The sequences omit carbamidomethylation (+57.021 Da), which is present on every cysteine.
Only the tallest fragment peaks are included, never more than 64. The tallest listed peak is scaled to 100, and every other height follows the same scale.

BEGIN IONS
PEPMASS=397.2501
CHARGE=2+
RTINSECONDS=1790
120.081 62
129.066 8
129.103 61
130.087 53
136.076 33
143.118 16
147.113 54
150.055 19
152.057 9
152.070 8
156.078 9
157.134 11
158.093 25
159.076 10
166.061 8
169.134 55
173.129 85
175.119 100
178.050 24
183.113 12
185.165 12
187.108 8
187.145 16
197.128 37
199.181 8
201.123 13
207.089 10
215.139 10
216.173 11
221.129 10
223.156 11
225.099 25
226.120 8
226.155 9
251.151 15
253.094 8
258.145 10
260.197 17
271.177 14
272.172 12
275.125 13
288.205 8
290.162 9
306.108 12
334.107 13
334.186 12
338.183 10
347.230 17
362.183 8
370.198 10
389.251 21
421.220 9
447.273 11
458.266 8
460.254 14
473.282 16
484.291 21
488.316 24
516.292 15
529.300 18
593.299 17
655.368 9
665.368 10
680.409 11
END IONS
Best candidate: (+26)-LGIHSLK (leaning, 75%); something unlisted (doubtful, 25%)
Neutral mass: 792.486 Da
Interpreted peaks:
129.10 y1-H2O
130.09 y1-NH3
147.11 y1
169.13 a2
197.13 b2
260.20 y2
338.18 internal-IHS
347.23 y3
447.27 b4
484.29 y4
516.29 b5-H2O

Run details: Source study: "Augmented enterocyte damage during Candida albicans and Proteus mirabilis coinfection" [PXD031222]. The study's record names Candida albicans and Proteus mirabilis HI4320. The sample: strain: HI4320; medium: KBM cell culture medium; treatment: none (unconditioned medium); time: 5 h. Peptides were produced with trypsin as the protease. Instrument | Q Exactive HF.